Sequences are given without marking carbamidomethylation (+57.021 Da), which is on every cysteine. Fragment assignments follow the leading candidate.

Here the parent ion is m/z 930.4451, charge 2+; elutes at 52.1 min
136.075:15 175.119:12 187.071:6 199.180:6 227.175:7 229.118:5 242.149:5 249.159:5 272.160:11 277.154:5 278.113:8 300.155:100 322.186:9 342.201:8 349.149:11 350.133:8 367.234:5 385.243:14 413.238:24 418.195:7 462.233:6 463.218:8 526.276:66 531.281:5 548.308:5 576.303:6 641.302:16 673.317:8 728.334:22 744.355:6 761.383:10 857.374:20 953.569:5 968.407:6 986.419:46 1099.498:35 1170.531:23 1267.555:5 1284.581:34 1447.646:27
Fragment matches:
175.119,y1
322.186,y2
526.276,y4
641.302,y5
728.334,y6
857.374,y7
986.419,y8
1099.498,y9
1170.531,y10
1284.581,y11
1447.646,y12
187.071,b2
300.155,b3
413.238,b4
576.303,b5
761.383,b7
968.407,y8-H2O
1267.555,y11-NH3
673.317,b6-NH3
744.355,b7-NH3
272.160,a3
385.243,a4
548.308,a5
199.180,internal LL-CO
227.175,internal LL
229.118,internal DL
249.159,internal LY-CO
277.154,internal LY
278.113,internal YN
342.201,internal DLL
349.149,internal YNA
462.233,internal LYNA
136.075,Imm-Y
Leading candidate: ADLLYNAIEESN[Deamidated]GFFR
Conf.: near certain, 99%
Other possibilities: none
Mods: deamidation on N12
Molecular formula: C84H122N20O28
Precursor error: +1.0 ppm
Bond coverage: 13 of 15
Precursor neutral mass: 1858.876 Da

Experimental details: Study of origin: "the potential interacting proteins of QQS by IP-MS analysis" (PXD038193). Sample species: Arabidopsis thaliana. Conditions of this sample: material: anthers; time: flower stage 12-15; genotype: wild type; extract: anti-FLAG immunoprecipitation. The peptides come from proteins digested with trypsin. Spectra were recorded on LTQ using HCD fragmentation.